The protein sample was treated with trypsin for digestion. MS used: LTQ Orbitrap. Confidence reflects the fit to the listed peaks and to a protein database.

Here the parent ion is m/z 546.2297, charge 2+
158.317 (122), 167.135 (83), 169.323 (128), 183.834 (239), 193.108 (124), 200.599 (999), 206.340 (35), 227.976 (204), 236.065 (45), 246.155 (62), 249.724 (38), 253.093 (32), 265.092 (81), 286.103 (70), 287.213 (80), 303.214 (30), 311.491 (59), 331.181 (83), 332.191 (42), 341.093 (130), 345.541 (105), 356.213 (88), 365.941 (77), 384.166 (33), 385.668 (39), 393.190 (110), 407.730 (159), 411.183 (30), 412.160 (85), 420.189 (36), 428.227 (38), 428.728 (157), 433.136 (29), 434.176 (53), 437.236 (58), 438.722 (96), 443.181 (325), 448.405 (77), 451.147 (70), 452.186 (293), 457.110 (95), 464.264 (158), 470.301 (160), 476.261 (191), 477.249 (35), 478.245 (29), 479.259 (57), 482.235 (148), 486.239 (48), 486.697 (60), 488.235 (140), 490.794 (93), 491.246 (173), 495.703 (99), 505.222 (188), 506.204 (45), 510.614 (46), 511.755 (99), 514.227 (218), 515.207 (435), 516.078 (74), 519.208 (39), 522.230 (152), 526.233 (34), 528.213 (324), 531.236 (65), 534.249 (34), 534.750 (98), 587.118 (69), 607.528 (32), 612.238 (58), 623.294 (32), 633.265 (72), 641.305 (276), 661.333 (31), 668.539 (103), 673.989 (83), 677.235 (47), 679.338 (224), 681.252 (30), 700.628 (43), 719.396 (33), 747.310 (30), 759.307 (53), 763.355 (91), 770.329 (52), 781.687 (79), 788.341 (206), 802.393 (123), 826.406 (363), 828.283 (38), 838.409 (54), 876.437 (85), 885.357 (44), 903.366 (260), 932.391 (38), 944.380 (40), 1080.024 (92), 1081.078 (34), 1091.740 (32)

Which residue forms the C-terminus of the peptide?
R, arginine.

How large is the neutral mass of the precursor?
Mass (neutral) 1090.445 Da, computed as (m/z − 1.00728) × 2.

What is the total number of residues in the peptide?
9 residues.

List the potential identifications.
TSDM(+15.99)TFM(+15.99)AR (0.99)

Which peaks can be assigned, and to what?
246.155 -> y2, 393.190 -> y3, 641.305 -> y5, 788.341 -> y6, 903.366 -> y7, 452.186 -> y7(2+), 495.703 -> y8(2+), 451.147 -> b4, 476.261 -> y4-CH4SO, 623.294 -> y5-H2O, 770.329 -> y6-H2O, 385.668 -> y6-H2O(2+), 885.357 -> y7-H2O, 420.189 -> y7-CH4SO(2+), 443.181 -> y7-H2O(2+), 486.697 -> y8-H2O(2+), 286.103 -> b3-H2O, 433.136 -> b4-H2O, 681.252 -> b6-H2O, 828.283 -> b7-H2O, 514.227 -> parent-CH4SO(2+)

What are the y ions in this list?
y2, y3, y5, y6, y7 and y8.